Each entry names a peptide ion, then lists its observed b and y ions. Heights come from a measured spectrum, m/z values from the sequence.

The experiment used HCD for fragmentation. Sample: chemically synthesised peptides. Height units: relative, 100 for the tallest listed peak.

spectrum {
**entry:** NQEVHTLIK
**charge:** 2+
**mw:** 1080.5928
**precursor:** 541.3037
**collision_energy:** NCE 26
mz	norm. int.	Annotation
147.113	25.0	y1
243.109	58.3	b2
260.197	16.7	y2
372.151	25.0	b3
471.220	8.3	b4
474.329	16.7	y4
484.282	16.7	y8++
608.279	8.3	b5
611.388	33.3	y5
710.456	33.3	y6
822.410	16.7	b7
839.499	100.0	y7
935.495	33.3	b8
}

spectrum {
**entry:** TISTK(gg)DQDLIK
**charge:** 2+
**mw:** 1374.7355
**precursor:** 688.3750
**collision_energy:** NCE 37
mz	norm. int.	Annotation
147.113	61.5	y1
215.139	61.5	b2
260.197	23.1	y2
302.171	7.7	b3
373.281	11.5	y3
487.269	7.7	y7++
488.308	15.4	y4
581.309	7.7	y9++
616.366	26.9	y5
731.393	57.7	y6
973.531	38.5	y7
1074.579	19.2	y8
1161.611	100.0	y9
}

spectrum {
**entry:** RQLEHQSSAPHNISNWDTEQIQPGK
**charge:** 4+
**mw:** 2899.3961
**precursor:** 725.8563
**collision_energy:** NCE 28
mz	norm. int.	Annotation
147.113	6.4	y1
204.134	7.7	y2
301.187	100.0	y3
332.680	10.3	b5++
396.709	23.1	b6++
424.546	12.8	b11+++
429.246	14.1	y4
440.225	9.0	b7++
450.743	1.3	y8++
462.560	50.0	b12+++
483.741	3.8	b8++
500.255	20.5	b13+++
519.260	7.7	b9++
527.294	9.0	b4
529.266	10.3	b14+++
542.330	10.3	y5
567.280	12.8	b15+++
567.786	3.8	b10++
629.307	6.4	b16+++
636.316	15.4	b11++
664.353	23.1	b5
667.649	26.9	b17+++
670.388	14.1	y6
693.337	16.7	b12++
701.331	10.3	b18+++
744.346	11.5	b19+++
749.879	12.8	b13++
787.032	10.3	b20+++
792.411	2.6	b6
793.395	7.7	b14++
799.431	12.8	y7
815.397	1.3	y14++
824.727	3.8	b21+++
850.417	35.9	b15++
867.413	2.6	b22+++
900.479	21.8	y8
932.453	1.3	y16++
943.456	6.4	b16++
1000.970	17.9	b17++
1015.505	20.5	y9
1037.512	10.3	b9
1051.494	3.8	b18++
1055.003	2.6	y19++
1116.015	9.0	b19++
1180.044	9.0	b20++
1201.585	6.4	y10
1236.586	2.6	b21++
1315.628	3.8	y11
1385.667	2.6	b12
1402.660	10.3	y12
1515.744	1.3	y13
}

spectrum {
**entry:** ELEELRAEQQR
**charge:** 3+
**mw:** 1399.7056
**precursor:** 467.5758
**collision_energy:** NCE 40
mz	norm. int.	Annotation
175.119	72.0	y1
243.134	5.0	b2
303.178	10.0	y2
394.212	25.0	y6++
431.236	20.0	y3
450.754	83.0	y7++
515.275	65.0	y8++
560.279	11.0	y4
579.797	100.0	y9++
631.316	30.0	y5
636.339	13.0	y10++
770.404	10.0	b6
}

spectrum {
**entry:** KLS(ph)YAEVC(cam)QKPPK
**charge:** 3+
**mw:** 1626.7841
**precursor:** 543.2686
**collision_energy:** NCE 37
mz	norm. int.	Annotation
147.113	17.0	y1
171.113	2.0	y3++
205.096	4.0	b3++
242.186	15.0	b2
244.166	34.0	y2
341.218	100.0	y3
379.205	6.0	y6++
428.739	2.0	y7++
469.313	11.0	y4
493.260	2.0	y8++
528.779	2.0	y9++
572.248	3.0	b4
597.372	6.0	y5
643.285	5.0	b5
757.403	22.0	y6
772.328	13.0	b6
856.471	7.0	y7
871.396	4.0	b7
985.514	5.0	y8
1056.551	2.0	y9
}

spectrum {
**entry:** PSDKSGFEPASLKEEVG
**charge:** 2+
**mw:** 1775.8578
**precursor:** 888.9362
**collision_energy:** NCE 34
mz	norm. int.	Annotation
175.108	11.0	y2
185.092	29.0	b2
300.119	80.0	b3
428.214	63.0	b4
515.246	37.0	b5
552.254	12.0	b11++
561.288	56.0	y5
572.267	12.0	b6
674.372	12.0	y6
719.336	45.0	b7
737.365	44.0	b14++
761.404	11.0	y7
801.886	43.0	b15++
848.378	100.0	b8
851.420	22.0	b16++
929.494	52.0	y9
1016.468	24.0	b10
1058.536	10.0	y10
1103.500	34.0	b11
1216.584	39.0	b12
1262.626	13.0	y12
1349.658	17.0	y13
}

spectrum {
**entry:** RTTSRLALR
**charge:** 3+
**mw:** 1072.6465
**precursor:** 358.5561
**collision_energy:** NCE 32
mz	norm. int.	Annotation
175.119	100.0	y1
258.156	7.0	b2
288.203	18.0	y2
301.672	22.0	b5++
314.716	3.0	y5++
359.240	46.0	y3
393.733	25.0	b7++
408.756	18.0	y7++
446.236	18.0	b4
450.275	11.0	b8++
459.280	54.0	y8++
472.324	48.0	y4
}